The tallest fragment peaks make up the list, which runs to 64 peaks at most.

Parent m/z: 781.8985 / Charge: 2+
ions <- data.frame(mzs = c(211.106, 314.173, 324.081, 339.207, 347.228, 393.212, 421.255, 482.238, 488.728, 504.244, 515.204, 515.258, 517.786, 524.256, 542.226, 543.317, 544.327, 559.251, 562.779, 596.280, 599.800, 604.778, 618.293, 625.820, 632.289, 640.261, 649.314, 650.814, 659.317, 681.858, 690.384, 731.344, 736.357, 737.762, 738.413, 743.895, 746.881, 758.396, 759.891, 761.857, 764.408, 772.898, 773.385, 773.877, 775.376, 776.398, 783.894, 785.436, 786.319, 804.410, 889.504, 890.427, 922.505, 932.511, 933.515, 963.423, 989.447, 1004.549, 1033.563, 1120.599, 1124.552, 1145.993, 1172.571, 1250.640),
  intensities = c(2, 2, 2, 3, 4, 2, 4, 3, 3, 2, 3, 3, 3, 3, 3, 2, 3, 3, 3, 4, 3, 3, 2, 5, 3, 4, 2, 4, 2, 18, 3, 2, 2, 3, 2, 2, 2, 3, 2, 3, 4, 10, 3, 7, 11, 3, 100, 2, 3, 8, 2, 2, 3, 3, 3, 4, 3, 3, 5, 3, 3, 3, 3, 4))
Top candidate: AEIESTKDDQVTVK [99%]
Mods: none
Elemental formula: C65H111N17O27
Theoretical neutral mass: 1561.7835 Da
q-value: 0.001
Source protein: Myosin heavy chain (EDS130_LOCUS12759, A0A814DMT6)
Neutral mass: 1561.782 Da
Cleavage: one end was not made by the enzyme
Residues the ladder does not order: A1-E2, V13-K14
Labelled peaks:
314.17 → b3
347.23 → y3
559.25 → b10(2+)
650.81 → b12-17(2+)
659.32 → b12(2+)
681.86 → y12(2+)
772.90 → precursor-18(2+)
773.39 → precursor-17(2+)
804.41 → y7
932.51 → y8
933.52 → y8 isotope
989.45 → b9
1033.56 → y9
1120.60 → y10

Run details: The sample was prepared from Adineta vaga. Cleavage enzyme: trypsin. Instrument: timsTOF Pro.